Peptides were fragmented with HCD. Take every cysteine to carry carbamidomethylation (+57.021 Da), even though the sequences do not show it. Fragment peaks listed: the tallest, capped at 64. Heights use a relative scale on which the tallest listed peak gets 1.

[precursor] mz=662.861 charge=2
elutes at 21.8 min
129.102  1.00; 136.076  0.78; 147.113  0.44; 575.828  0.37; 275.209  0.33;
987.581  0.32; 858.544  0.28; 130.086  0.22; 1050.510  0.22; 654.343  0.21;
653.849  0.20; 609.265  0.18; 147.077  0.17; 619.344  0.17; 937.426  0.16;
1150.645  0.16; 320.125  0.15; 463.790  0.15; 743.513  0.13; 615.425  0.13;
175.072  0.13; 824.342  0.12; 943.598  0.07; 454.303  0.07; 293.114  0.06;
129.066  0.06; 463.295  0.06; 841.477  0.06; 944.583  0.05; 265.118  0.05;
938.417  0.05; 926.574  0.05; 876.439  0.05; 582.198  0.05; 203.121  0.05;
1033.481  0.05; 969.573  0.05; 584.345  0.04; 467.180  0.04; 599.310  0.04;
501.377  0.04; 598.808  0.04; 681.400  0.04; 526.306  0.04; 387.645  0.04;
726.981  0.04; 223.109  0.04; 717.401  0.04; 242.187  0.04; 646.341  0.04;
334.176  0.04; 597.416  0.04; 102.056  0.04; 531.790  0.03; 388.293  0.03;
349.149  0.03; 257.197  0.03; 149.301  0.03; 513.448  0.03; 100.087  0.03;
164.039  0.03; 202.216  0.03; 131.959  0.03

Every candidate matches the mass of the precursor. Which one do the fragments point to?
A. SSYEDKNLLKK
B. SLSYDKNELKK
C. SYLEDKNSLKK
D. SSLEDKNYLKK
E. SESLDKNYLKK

The answer is A, SSYEDKNLLKK.

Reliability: confident, 99%
Peak identities: 147.11 y1+ | 275.21 y2+ | 388.29 y3+ | 501.38 y4+ | 615.43 y5+ | 743.51 y6+ | 858.54 y7+ | 987.58 y8+ | 1150.65 y9+ | 575.83 y9++ | 619.34 y10++ | 175.07 b2+ | 467.18 b4+ | 582.20 b5+ | 824.34 b7+ | 937.43 b8+ | 1050.51 b9+ | 129.10 y1-H2O+ | 130.09 y1-NH3+ | 257.20 y2-H2O+ | 969.57 y8-H2O+ | 320.13 b3-H2O+ | 1033.48 b9-NH3+ | 147.08 a2+ | 653.85 prec-H2O++ | 654.34 prec-NH3++ | 242.19 int LK | 265.12 int YE-CO | 293.11 int YE | 102.06 imm. E | 136.08 imm. Y